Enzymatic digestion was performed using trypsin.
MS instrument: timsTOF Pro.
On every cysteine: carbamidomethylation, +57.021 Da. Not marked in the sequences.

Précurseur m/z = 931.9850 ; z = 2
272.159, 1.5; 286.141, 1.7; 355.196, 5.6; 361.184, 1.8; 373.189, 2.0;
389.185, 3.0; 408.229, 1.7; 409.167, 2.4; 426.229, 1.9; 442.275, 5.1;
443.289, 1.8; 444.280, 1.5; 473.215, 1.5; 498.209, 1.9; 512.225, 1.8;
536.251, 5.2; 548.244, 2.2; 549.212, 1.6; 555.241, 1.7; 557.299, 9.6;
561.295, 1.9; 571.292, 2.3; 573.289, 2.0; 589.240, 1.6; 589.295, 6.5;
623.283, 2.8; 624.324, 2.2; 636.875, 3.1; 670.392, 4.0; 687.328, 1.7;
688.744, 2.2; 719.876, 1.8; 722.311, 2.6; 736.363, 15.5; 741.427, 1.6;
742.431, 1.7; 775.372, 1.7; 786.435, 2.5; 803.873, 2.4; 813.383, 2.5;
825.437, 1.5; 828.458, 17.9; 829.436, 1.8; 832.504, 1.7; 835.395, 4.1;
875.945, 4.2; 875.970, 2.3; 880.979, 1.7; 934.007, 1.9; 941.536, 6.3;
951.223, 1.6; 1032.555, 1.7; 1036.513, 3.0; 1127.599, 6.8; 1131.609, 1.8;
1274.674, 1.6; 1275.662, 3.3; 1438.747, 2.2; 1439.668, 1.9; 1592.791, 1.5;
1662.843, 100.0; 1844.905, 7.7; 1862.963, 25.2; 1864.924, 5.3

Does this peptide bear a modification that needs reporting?
No reportable modification.

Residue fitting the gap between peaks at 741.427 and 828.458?
The gap comes to 87.031. The residue that fits is serine (S), residue mass 87.032.

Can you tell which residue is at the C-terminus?
That is arginine (R).

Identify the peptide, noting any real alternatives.
LSPGAYFGEISAIDGLPR
Chance of being right: 99%

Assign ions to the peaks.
[(272.159, "int(ISA)"), (355.196, "b4"), (426.229, "b5"), (442.275, "y4"), (536.251, "int(PGAYF)"), (557.299, "y5"), (589.295, "b6"), (736.363, "b7"), (741.427, "y7"), (775.372, "b8-18"), (828.458, "y8"), (941.536, "y9"), (1127.599, "y11"), (1274.674, "y12"), (1662.843, "y16"), (1862.963, "precursor")]

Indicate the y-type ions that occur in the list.
y4, y5, y7, y8, y9, y11, y12 and y16.

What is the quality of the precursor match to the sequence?
We calculate m/z 931.9860, so the error is -1.1 ppm.